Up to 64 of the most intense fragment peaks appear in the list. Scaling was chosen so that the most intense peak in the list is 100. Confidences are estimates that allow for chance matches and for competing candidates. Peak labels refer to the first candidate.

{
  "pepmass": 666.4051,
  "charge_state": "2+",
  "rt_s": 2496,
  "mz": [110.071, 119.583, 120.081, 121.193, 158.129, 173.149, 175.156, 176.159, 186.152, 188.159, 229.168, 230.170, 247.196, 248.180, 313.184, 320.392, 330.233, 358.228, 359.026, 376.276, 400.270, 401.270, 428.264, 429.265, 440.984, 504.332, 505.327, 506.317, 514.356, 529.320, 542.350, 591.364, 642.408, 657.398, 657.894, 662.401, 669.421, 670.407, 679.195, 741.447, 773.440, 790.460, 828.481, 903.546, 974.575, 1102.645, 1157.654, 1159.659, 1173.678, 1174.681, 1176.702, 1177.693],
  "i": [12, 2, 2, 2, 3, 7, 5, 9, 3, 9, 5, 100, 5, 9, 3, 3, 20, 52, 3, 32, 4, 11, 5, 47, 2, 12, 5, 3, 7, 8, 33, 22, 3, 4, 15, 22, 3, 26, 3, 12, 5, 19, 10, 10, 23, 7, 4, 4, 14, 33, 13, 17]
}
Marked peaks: 230.170 [whole tag], 313.184 [internal-AIQ], 330.233 [a1], 358.228 [b1], 376.276 [y1], 401.270 [a2], 429.265 [b2], 504.332 [y2], 514.356 [a3], 542.350 [b3], 591.364 [y3], 642.408 [a4], 657.398 [parent-H2O^2], 657.894 [parent-NH3^2], 662.401 [y4], 670.407 [b4], 741.447 [b5], 773.440 [y5-NH3], 790.460 [y5], 828.481 [b6], 903.546 [y6], 974.575 [y7]
Proposed peptide: [TMT6plex]-QAIQASQK[TMT6plex]
Probability correct: 99%
Mods: a TMT 6/10/11-plex tag on the N-terminus and a TMT 6/10/11-plex tag on K8
Error: -1.3 ppm
Intensity explained: 70%
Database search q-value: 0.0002
Protein: Complement component C6 (C6, Q29RU4)
Residues the ladder does not order: none

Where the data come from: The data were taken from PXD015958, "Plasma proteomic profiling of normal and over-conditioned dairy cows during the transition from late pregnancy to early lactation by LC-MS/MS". The sample originates from Bos taurus. Sample details: strain: Holstein; material: blood plasma. The proteins underwent trypsin digestion. Source instrument: Q Exactive Plus.